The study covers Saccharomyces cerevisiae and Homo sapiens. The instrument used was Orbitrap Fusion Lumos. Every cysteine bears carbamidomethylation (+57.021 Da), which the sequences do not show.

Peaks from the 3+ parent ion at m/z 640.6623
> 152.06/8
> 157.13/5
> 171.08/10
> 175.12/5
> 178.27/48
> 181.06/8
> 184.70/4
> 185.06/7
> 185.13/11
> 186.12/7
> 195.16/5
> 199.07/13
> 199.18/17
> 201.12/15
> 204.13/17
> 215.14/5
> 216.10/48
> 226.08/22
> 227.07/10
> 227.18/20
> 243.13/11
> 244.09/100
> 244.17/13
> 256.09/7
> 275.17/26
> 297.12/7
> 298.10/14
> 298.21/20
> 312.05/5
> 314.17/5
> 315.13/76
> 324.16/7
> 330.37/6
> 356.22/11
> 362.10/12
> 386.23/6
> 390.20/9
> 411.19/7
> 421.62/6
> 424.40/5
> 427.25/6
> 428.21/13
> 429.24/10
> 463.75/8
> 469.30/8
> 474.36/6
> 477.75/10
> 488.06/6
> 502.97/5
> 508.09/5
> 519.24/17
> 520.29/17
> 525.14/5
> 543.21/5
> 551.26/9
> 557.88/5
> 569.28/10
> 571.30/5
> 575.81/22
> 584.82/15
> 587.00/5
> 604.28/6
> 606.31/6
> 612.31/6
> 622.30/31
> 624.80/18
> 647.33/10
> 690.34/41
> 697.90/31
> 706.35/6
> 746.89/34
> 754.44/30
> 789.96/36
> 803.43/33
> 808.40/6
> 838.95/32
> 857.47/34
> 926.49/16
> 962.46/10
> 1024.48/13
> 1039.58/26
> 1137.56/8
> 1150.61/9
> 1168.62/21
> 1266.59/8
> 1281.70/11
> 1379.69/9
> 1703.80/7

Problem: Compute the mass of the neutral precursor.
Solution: Subtract 1.00728 from the m/z and multiply the result by 3: 1918.965 Da.

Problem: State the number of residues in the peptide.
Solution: The peptide has 17 residues.

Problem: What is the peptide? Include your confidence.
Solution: NEALLIELS(ph)PLKEDAGK (0.99)

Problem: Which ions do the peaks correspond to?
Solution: 204.13: y2, 275.17: y3, 390.20: y4, 519.24: y5, 647.33: y6, 857.47: y8, 429.24: y8++, 1024.48: y9, 1137.56: y10, 569.28: y10++, 1266.59: y11, 1379.69: y12, 690.34: y12++, 746.89: y13++, 803.43: y14++, 838.95: y15++, 244.09: b2, 315.13: b3, 428.21: b4, 186.12: y2-H2O, 926.49: y9-H3PO4, 463.75: y9-H3PO4++, 1039.58: y10-H3PO4, 520.29: y10-H3PO4++, 1168.62: y11-H3PO4, 584.82: y11-H3PO4++, 624.80: y11-H2O++, 1281.70: y12-H3PO4, 697.90: y13-H3PO4++, 754.44: y14-H3PO4++, 789.96: y15-H3PO4++, 226.08: b2-H2O, 227.07: b2-NH3, 297.12: b3-H2O, 298.10: b3-NH3, 411.19: b4-NH3, 216.10: a2, 157.13: internal-AL-CO, 185.13: internal-AL, 199.18: internal-LL-CO, 215.14: internal-IE-CO, 227.18: internal-LL, 243.13: internal-IE, 298.21: internal-ALL, 314.17: internal-EAL, 356.22: internal-LIE, 427.25: internal-EALL, 469.30: internal-LLIE